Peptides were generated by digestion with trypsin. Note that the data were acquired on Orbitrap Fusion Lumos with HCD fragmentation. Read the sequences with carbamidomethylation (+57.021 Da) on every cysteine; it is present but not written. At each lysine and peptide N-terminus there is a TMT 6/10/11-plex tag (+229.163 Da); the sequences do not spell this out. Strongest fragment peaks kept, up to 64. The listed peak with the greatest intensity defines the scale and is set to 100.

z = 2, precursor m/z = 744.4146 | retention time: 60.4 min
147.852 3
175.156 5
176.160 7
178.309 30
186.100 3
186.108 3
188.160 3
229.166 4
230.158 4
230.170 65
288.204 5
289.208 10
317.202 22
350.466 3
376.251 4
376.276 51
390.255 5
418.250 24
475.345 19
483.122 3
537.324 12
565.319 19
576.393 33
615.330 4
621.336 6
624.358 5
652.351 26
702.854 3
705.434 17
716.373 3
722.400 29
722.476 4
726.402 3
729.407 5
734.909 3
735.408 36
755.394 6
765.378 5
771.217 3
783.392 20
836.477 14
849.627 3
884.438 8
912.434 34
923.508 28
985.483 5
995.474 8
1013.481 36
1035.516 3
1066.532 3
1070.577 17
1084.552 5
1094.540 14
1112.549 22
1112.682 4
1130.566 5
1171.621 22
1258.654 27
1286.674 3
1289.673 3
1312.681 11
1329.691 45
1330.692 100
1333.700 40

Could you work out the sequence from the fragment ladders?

Since the precursor at m/z 744.4146 has charge 2+, its neutral mass is 1486.815 Da.

y series, C-terminal residue first, counted from water plus a proton (19.018):
y1 376.276: +357.258 = K(+229.16)
y2 475.345: +99.069 = V
y3 576.393: +101.048 = T
y4 705.434: +129.041 = E
y5 836.477: +131.043 = M
y6 923.508: +87.031 = S
y7 1070.577: +147.069 = F
y8 1171.621: +101.044 = T
The last y ion falls 316.20 short of MH+, which corresponds to S with the terminal +229.16

b-ion ladder, read starting at the N-terminus, from a single proton (1.007):
b1 317.202: +316.195 = S with the terminal +229.16
b2 418.250: +101.048 = T
b3 565.319: +147.069 = F
b4 652.351: +87.032 = S
b5 783.392: +131.041 = M
b6 912.434: +129.042 = E
b7 1013.481: +101.047 = T
b8 1112.549: +99.068 = V
The whole peptide (MH+ - H2O) lies 357.26 above the last b ion, matching K(+229.16)

The peptide matched here is STFSMETVK; its mass is calculated as 1486.811 Da.

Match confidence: 99%
Peaks accounted for: 376.276 [y1], 475.345 [y2], 576.393 [y3], 705.434 [y4], 836.477 [y5], 923.508 [y6], 1070.577 [y7], 1171.621 [y8], 317.202 [b1], 418.250 [b2], 565.319 [b3], 652.351 [b4], 783.392 [b5], 912.434 [b6], 1013.481 [b7], 1112.549 [b8], 765.378 [b5-18], 995.474 [b7-18], 1094.540 [b8-18], 289.208 [a1], 390.255 [a2], 537.324 [a3], 624.358 [a4], 755.394 [a5], 884.438 [a6], 985.483 [a7], 1084.552 [a8], 735.408 [precursor-18^2], 230.170 [intact tag]